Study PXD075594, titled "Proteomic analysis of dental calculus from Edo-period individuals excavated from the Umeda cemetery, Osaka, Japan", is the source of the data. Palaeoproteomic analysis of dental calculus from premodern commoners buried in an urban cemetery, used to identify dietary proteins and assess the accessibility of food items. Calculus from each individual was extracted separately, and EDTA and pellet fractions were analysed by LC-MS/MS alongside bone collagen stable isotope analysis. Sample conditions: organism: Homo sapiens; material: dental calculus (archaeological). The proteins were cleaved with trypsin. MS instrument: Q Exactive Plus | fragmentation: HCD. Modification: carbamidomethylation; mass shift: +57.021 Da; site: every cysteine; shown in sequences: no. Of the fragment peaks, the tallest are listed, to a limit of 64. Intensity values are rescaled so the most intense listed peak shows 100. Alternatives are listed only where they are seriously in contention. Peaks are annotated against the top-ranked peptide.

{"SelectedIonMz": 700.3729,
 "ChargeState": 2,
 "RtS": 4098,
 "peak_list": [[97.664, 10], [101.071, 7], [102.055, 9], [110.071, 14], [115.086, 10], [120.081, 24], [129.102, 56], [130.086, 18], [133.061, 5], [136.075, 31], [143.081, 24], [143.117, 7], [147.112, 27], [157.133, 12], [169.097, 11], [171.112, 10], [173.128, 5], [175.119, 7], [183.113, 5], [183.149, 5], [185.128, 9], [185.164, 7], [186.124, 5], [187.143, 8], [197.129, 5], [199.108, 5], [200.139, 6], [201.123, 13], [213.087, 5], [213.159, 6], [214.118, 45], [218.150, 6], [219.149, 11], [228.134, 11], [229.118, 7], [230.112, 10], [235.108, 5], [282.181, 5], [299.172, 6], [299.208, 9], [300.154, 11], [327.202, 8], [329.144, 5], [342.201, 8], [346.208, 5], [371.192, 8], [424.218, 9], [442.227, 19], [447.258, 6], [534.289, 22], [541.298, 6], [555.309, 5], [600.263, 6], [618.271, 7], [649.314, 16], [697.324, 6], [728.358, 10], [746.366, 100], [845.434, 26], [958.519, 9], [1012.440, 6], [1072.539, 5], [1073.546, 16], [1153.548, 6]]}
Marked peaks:
y1 +K: 147.112
y2 +A: 218.150
y4 +GA: 346.208
y5 +T: 447.258
y6 +S: 534.289
y7 +N[Deamidated]: 649.314
y8 +P: 746.366
y9 +V: 845.434
y10 +I: 958.519
y11 +N[Deamidated]: 1073.546
b2 +AA: 143.081
b3 +A: 214.118
b4 +L: 327.202
b5 +N[Deamidated]: 442.227
b6 +I: 555.309
y1-H2O: 129.102
y1-NH3: 130.086
y2-H2O: 200.139
y2-NH3: 201.123
y8-H2O: 728.358
b5-H2O: 424.218
a2: 115.086
a3: 186.124
a4: 299.208
int. AL-CO: 157.133
int. AL: 185.128
int. IV-CO: 185.164
int. VP: 197.129
int. PN[Deamidated]: 213.087
int. IV: 213.159
int. LN[Deamidated]: 229.118
int. TGA: 230.112
int. ALN[Deamidated]: 300.154
int. LN[Deamidated]I: 342.201
int. AALN[Deamidated]: 371.192
Suggested sequence: AAALN[Deamidated]IVPN[Deamidated]STGAAK
Confidence: confident
Mass error: -3.0 ppm